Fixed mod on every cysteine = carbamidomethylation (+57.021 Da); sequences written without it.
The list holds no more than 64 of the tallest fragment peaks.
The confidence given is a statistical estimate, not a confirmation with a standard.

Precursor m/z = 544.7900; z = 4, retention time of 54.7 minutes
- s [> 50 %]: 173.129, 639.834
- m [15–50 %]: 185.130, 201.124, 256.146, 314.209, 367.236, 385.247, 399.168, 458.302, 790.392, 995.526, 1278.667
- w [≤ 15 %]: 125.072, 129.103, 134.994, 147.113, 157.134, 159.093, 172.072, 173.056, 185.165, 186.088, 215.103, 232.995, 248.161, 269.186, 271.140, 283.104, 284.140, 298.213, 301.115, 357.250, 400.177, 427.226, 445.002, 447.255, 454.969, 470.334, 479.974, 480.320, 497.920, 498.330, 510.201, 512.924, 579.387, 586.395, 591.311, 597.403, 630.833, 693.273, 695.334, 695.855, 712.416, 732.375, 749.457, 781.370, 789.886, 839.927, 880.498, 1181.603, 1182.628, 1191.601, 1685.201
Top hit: SILALVDGQPWDMYKPLTK picked at isotope +1
Chance of being right: 0.60
Competing matches: SILALVDGQ(deam)PWDMYKPLTK [0.25]
Either deamidation, or the instrument picked a heavier isotope.
Protein: Large ribosomal subunit protein mL39 (MRPL39, Q9NYK5)
Residues: 103-121
Organism: Homo sapiens
Observed mass: 2175.131 Da (M+1 peak)
Fragment annotation, taking the likeliest candidate:
147.11	y1 +K
248.16	y2 +T
458.30	y4 +PL
586.40	y5 +K
749.46	y6 +Y
880.50	y7 +M
995.53	y8 +D
1181.60	y9 +W
591.31	y9++
1278.67	y10 +P
639.83	y10++
732.38	y12++ +GQ
789.89	y13++ +D
201.12	b2 +SI
314.21	b3 +L
385.25	b4 +A
498.33	b5 +L
597.40	b6 +V
129.10	y1-H2O
630.83	y10-H2O++
781.37	y13-NH3++
367.24	b4-H2O
480.32	b5-H2O
579.39	b6-H2O
173.13	a2
357.25	a4
470.33	a5
157.13	int LA-CO
173.06	int DG
185.13	int LA
186.09	int GQ
215.10	int VD
256.15	int PW-CO
284.14	int PW
298.21	int ILA
301.12	int DGQ
399.17	int PWD
693.27	int PWDMY
159.09	Imm-W
790.39	y13++ isotope

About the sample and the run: The sample originates from Homo sapiens. Enzyme: trypsin. The peptide ions were fragmented by HCD.